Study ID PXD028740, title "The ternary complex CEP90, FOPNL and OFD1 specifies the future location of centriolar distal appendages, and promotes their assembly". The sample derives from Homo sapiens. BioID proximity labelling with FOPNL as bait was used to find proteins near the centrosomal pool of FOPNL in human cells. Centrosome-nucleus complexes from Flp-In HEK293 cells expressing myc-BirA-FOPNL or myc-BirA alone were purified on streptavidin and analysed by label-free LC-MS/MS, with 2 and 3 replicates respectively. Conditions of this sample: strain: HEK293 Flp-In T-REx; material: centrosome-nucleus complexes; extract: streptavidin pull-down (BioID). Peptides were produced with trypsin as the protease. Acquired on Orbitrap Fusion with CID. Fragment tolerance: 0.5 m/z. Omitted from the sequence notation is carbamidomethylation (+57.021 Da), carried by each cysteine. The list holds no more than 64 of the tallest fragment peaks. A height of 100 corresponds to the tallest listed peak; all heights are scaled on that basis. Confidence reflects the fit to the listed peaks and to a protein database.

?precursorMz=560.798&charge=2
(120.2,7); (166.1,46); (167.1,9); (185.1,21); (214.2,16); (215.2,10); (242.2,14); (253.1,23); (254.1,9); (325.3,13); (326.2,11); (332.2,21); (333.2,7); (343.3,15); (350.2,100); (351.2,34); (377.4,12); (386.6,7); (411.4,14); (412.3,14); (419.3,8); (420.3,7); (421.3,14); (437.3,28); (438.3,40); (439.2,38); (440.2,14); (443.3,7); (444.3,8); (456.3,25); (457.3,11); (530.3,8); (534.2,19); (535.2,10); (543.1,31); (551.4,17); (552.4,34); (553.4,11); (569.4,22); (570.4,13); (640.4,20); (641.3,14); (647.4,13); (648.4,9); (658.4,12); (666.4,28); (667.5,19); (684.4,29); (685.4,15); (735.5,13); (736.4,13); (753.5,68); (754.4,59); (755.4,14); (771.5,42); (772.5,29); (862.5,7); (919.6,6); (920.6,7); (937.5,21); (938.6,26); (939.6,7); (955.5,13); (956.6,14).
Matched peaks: y1 +F at 166.1; y2 +S at 253.1; y3 +P at 350.2; y4 +S at 437.3; b2 +QI at 242.2; b3 +T at 343.3; b4 +I at 456.3; b5 +I at 569.4; b6 +D at 684.4; b7 +S at 771.5; b9 +PS at 955.5; y3-18 at 332.2; y4-18 at 419.3; y5-18 at 534.2; y8-17 at 862.5; b3-18 at 325.3; b4-18 at 438.3; b5-18 at 551.4; b6-18 at 666.4; b7-18 at 753.5; b9-18 at 937.5; b9-17 at 938.6; a2 at 214.2; Imm-F at 120.2; y3+i at 351.2; b6+i at 685.4; b9-17+i at 939.6
Top hit: QITIIDSPSF
Certainty: 0.99
Next best: none
Modifications: none | Elemental formula: C51H81N11O17 | Calculated monoisotopic mass: 1119.5812 Da | Share of listed intensity explained: 55% | Backbone bonds with an ion: 8 of 9 | Observed mass: 1119.581 Da | Cleavage: one end was not made by the enzyme